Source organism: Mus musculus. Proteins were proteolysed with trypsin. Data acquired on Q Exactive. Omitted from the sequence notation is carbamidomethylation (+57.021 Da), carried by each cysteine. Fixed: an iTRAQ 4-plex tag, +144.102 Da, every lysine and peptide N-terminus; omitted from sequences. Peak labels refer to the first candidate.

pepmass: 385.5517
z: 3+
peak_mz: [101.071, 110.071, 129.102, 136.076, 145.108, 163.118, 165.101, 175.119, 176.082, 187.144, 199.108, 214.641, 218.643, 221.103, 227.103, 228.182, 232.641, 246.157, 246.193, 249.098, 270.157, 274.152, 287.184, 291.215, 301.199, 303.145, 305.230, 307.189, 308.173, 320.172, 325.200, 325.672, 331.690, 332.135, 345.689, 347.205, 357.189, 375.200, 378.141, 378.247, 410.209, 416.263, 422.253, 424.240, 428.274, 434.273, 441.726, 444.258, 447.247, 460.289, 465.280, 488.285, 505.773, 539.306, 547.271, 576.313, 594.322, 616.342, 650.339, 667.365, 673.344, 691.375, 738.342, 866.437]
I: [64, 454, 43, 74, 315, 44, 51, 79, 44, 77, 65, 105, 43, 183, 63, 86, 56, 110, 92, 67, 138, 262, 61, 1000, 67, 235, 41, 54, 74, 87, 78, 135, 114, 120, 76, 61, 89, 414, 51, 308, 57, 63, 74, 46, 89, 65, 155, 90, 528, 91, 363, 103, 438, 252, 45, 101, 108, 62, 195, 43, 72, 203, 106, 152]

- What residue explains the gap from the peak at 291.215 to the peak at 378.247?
  A gap of 87.032 fits serine (S), residue mass 87.032.

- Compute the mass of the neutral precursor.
  1153.633 Da [(m/z − 1.00728) × 3].

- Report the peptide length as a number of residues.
  Residue count: 7.

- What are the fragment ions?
  136.076	imm. Y
145.108	intact tag
232.641	b2²⁺
291.215	y1
308.173	b1
345.689	b4²⁺
378.247	y2
424.240	y6²⁺
447.247	b2-NH3
465.280	y3
576.313	y4-H2O
594.322	y4
673.344	b4-NH3
691.375	y5

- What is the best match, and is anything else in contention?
  1. YRPESSK [0.99]